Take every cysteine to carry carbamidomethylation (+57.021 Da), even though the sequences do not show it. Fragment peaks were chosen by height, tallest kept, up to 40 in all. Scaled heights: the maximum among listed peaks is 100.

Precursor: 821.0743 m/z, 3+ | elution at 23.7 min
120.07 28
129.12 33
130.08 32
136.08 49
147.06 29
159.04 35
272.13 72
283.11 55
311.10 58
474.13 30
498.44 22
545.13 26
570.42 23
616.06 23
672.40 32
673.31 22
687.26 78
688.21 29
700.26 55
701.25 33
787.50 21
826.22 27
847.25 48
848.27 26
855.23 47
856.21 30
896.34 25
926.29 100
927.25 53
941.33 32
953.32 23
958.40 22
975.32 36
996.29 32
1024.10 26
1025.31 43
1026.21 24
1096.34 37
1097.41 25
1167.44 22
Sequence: TRVPM(+15.99)VPVGWSEMQCPQTTIK
Probability correct: 90%
Elemental formula: C106H173N29O32S3 | Precursor error: +1.9 ppm | Intensity explained: 33% | From protein: Csl4 (Csl4, Q9VKJ4) | Location: 166-186 | Measured neutral mass: 2460.201 Da | Order taken from the database: R2-V6, P7-V8, S11-M13, P16-I20
Assignments: 147.06 (y1), 687.26 (y6), 847.25 (y7), 975.32 (y8), 787.50 (y20+++), 700.26 (b6), 896.34 (b8), 953.32 (b9), 570.42 (b10++), 958.40 (y8-NH3), 159.04 (imm(W)), 688.21 (y6 isotope), 701.25 (b6 isotope), 848.27 (y7 isotope)

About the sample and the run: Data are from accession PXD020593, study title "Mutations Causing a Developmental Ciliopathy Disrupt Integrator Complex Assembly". The study covers Drosophila melanogaster and Homo sapiens. Recorded for this sample: strain: S2. The digest was prepared with trypsin. The instrument was Orbitrap Fusion. Fragment m/z values are accurate only to about 0.5.